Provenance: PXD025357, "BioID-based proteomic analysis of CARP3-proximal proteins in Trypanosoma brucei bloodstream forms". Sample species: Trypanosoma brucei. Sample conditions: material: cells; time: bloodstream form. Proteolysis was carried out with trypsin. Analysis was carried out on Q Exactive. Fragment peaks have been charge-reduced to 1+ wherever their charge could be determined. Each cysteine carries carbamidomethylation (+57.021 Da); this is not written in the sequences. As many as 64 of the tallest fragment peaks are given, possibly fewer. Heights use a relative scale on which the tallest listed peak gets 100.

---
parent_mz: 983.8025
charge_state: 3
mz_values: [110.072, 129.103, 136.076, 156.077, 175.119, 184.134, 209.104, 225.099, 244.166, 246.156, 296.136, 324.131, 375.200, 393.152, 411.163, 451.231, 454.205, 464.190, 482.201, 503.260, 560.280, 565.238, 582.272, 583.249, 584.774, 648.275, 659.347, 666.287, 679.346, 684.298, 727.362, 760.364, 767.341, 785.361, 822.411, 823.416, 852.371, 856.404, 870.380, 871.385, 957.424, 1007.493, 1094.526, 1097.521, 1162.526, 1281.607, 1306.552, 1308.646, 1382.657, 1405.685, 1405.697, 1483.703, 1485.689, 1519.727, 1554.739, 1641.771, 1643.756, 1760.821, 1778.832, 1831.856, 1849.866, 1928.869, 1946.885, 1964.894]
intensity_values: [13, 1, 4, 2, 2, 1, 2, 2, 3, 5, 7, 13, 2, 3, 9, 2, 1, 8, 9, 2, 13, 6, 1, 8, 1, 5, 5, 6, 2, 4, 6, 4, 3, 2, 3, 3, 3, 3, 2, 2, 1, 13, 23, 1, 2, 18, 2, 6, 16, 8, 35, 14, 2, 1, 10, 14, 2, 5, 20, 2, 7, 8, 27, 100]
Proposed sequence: AGQGTGQGGAPTQGYVNPPQQVEPEEQPK
Certainty: 90%
Monoisotopic mass: 2948.3900 Da
Error: -1.5 ppm
Share of listed intensity explained: 21%
Backbone bonds with an ion: 7 of 28
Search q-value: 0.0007
Measured neutral mass: 2948.386 Da
What each peak is: y(1)-H2O at 129.10 | imm. Y at 136.08 | y(2) at 244.17 | b(4)-H2O at 296.14 | int. PPQQ at 451.23 | b(6)-H2O at 454.21 | b(7)-NH3 at 583.25 | int. PPQQVE at 679.35 | y(6) at 727.36 | b(10)-H2O at 767.34 | b(10) at 785.36 | y(7) at 856.40 | y(11) at 1308.65 | y(12) at 1405.70 | y(13) at 1519.73 | b(18) at 1641.77 | b(20)-NH3 at 1849.87